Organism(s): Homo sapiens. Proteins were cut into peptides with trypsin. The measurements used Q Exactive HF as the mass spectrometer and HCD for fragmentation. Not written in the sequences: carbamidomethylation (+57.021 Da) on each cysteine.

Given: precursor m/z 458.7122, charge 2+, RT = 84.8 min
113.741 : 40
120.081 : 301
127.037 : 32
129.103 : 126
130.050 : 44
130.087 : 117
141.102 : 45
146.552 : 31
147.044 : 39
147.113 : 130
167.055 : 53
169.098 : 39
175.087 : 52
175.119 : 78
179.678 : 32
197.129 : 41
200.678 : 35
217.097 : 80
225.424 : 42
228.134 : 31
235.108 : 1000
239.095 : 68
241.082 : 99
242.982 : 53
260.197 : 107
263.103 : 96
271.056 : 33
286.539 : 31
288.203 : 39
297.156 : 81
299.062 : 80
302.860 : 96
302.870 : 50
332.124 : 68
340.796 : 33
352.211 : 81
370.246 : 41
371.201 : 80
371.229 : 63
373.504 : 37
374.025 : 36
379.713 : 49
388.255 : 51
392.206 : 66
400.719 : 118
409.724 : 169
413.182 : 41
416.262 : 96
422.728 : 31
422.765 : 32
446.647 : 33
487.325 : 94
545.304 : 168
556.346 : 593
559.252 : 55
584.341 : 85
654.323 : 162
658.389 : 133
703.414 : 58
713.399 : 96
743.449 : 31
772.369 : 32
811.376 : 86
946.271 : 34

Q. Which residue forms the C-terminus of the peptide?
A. Lysine, K.

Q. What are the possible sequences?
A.
  DFS[Phospho]VQIK (secure, 99%)

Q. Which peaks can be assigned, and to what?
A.
m/z 120.081: imm F
m/z 129.103: y1-H2O
m/z 130.087: y1-NH3
m/z 147.113: y1
m/z 228.134: VQ internal
m/z 235.108: a2
m/z 260.197: y2
m/z 263.103: b2
m/z 332.124: b3-H3PO4
m/z 352.211: y6-H3PO4^2+
m/z 370.246: y3-H2O
m/z 371.229: y3-NH3
m/z 388.255: y3
m/z 409.724: prec-H3PO4^2+
m/z 487.325: y4
m/z 556.346: y5-H3PO4
m/z 559.252: b5-H3PO4
m/z 654.323: y5
m/z 703.414: y6-H3PO4

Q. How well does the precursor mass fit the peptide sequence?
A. A theoretical m/z of 458.7124 puts the error at -0.5 ppm.

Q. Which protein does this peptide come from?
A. Vigilin (HDLBP, Q00341), residues 902 to 908.